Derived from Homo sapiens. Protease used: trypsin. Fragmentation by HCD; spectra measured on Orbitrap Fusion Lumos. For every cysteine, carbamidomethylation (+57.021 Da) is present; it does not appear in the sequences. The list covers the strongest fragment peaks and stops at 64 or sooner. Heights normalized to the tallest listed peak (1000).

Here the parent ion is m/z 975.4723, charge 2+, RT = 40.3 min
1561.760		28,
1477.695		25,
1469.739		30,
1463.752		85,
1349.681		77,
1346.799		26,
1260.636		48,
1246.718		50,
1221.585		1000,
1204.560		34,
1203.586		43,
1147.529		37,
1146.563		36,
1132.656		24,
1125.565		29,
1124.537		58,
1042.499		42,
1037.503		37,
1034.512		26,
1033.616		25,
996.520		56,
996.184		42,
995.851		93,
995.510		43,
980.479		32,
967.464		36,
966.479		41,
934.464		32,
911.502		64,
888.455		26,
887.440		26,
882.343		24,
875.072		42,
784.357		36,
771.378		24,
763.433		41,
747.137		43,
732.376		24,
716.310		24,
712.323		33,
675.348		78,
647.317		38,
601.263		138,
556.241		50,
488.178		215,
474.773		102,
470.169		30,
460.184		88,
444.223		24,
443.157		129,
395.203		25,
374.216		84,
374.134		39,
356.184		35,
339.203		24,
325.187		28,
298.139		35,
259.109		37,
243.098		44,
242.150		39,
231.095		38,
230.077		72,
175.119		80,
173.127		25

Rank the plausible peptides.
[Gln->pyro-Glu]-QFDNLKPSGGYITGDQAR (99%)

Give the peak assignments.
y1	175.119
y3	374.216
y6	647.317
y9	980.479
y10	1037.503
y11	1124.537
y12	1221.585
y13	1349.681
y13++	675.348
b2	259.109
b3	374.134
b4	488.178
b5	601.263
y12-H2O	1203.586
y12-NH3	1204.560
b4-H2O	470.169
b6-NH3	712.323
a4	460.184
p-H2O++	966.479
int(DN)	230.077